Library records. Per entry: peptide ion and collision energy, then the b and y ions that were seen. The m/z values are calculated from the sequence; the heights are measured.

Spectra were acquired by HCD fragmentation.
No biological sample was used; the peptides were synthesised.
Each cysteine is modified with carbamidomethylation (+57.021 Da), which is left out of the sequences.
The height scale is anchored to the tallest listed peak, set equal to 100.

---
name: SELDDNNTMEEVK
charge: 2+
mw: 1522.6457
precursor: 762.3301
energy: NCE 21
ions:
  147.113: 17  # y1
  217.082: 57  # b2
  246.181: 14  # y2
  330.166: 21  # b3
  375.224: 14  # y3
  445.193: 12  # b4
  504.266: 17  # y4
  560.220: 10  # b5
  635.307: 12  # y5
  654.293: 100  # y11++
  674.263: 5  # b6
  718.814: 5  # y12++
  736.355: 17  # y6
  788.306: 5  # b7
  850.398: 17  # y7
  889.353: 2  # b8
  964.440: 19  # y8
  1020.394: 2  # b9
  1079.467: 29  # y9
  1149.436: 5  # b10
  1194.494: 62  # y10
  1278.479: 7  # b11
  1307.578: 31  # y11
  1377.547: 7  # b12

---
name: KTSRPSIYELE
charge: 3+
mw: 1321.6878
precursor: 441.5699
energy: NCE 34
ions:
  148.060: 100  # y1
  261.145: 11  # y2
  329.188: 2  # b6++
  385.730: 13  # b7++
  467.261: 22  # b8++
  473.283: 3  # b4
  531.783: 23  # b9++
  588.325: 3  # b10++
  657.368: 2  # b6
  770.452: 8  # b7
  933.515: 5  # b8
  1062.558: 10  # b9

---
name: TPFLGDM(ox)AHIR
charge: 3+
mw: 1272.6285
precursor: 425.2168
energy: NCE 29
ions:
  175.119: 20  # y1
  199.108: 22  # b2
  213.135: 8  # y3++
  248.653: 3  # y4++
  288.203: 23  # y2
  322.171: 16  # y5++
  346.176: 11  # b3
  379.684: 11  # y6++
  408.195: 85  # y7++
  425.262: 33  # y3
  459.260: 2  # b4
  464.737: 100  # y8++
  496.299: 24  # y4
  538.271: 45  # y9++
  586.798: 8  # y10++
  631.309: 4  # b6
  643.334: 11  # y5
  758.361: 7  # y6
  815.383: 59  # y7
  928.467: 11  # y8
  1075.535: 2  # y9

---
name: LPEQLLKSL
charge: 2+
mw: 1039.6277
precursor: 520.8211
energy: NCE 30
ions:
  132.102: 4  # y1
  211.144: 8  # b2
  219.134: 22  # y2
  340.187: 3  # b3
  347.229: 12  # y3
  455.274: 12  # b8++
  460.313: 5  # y4
  464.279: 100  # y8++
  468.245: 10  # b4
  573.397: 6  # y5
  581.329: 15  # b5
  694.413: 9  # b6
  701.456: 7  # y6
  822.508: 6  # b7
  830.498: 13  # y7
  909.540: 2  # b8
  927.551: 15  # y8

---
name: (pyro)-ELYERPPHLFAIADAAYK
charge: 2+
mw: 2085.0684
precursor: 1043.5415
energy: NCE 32
ions:
  147.113: 17  # y1
  310.176: 40  # y2
  381.213: 19  # y3
  388.187: 3  # b3
  452.250: 33  # y4
  559.293: 23  # b9++
  567.277: 11  # y5
  632.827: 37  # b10++
  638.314: 18  # y6
  668.346: 99  # b11++
  673.330: 28  # b5
  707.380: 4  # y13++
  724.888: 32  # b12++
  751.398: 6  # y7
  760.406: 17  # b13++
  770.383: 2  # b6
  785.430: 5  # y14++
  817.920: 100  # b14++
  822.436: 8  # y8
  853.438: 52  # b15++
  888.957: 31  # b16++
  969.504: 5  # y9
  970.489: 7  # b17++
  1004.495: 14  # b8
  1082.588: 3  # y10
  1117.579: 10  # b9
  1219.647: 3  # y11
  1264.647: 8  # b10
  1316.700: 1  # y12
  1335.684: 8  # b11
  1413.753: 8  # y13
  1448.769: 9  # b12
  1519.806: 6  # b13
  1634.833: 27  # b14
  1705.870: 6  # b15
  1776.907: 9  # b16
  1939.970: 2  # b17

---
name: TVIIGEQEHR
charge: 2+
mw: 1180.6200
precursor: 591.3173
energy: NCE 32
ions:
  175.119: 10  # y1
  201.123: 81  # b2
  312.178: 13  # y2
  314.207: 34  # b3
  378.175: 9  # y6++
  427.292: 2  # b4
  434.717: 20  # y7++
  441.220: 4  # y3
  491.259: 22  # y8++
  540.793: 2  # y9++
  569.279: 12  # y4
  698.322: 9  # y5
  755.343: 100  # y6
  868.427: 61  # y7
  981.511: 43  # y8